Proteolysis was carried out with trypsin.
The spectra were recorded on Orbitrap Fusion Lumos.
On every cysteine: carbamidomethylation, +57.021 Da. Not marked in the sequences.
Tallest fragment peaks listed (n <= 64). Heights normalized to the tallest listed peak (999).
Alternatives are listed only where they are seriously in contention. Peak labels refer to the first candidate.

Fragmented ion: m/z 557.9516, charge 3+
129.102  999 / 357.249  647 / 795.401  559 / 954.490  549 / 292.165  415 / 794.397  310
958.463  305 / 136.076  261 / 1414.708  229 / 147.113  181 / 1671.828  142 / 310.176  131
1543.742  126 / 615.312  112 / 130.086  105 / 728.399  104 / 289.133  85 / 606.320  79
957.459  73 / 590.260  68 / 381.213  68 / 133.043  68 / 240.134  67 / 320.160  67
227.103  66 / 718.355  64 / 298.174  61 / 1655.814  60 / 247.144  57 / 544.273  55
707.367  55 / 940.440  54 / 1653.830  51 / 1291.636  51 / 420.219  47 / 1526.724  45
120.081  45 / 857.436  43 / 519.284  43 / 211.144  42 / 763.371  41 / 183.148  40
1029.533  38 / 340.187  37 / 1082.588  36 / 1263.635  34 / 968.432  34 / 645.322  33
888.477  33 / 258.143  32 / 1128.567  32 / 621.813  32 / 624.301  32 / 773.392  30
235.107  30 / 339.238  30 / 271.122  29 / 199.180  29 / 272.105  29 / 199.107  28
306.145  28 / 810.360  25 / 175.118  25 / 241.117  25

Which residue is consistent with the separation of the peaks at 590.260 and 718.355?
A residue mass of 128.095, that of lysine (K), matches the observed gap of 128.095.

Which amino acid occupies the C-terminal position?
Lysine [K].

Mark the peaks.
y1 147.113, y2 310.176, y3 381.213, y4 544.273, y5 615.312, y6 728.399, y7 857.436, y8 954.490, y9 1082.588, y10^2 621.813, y12 1414.708, y13 1543.742, b2 258.143, b5 590.260, b6 718.355, b10 1128.567, b11 1291.636, b13^2 763.371, y1-H2O 129.102, y1-NH3 130.086, y2-H2O 292.165, y7-H2O^2 420.219, y13-NH3 1526.724, b2-H2O 240.134, b2-NH3 241.117, a11 1263.635, precursor 1671.828, internal AYA 306.145, internal PEI 340.187, internal PEIAYA 645.322, imm. C(cam) 133.043, imm. Y 136.076

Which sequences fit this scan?
KETACKPEIAYAYK
Conf.: 0.99
Alternatives: -

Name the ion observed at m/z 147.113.
The annotation at m/z 147.113 is y1, which stands for the last residue (K), charge 1+.

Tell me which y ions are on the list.
y1, y2, y3, y4, y5, y6, y7, y8, y9, y10, y12 and y13.

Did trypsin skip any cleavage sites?
Count: 1. Location: after K1.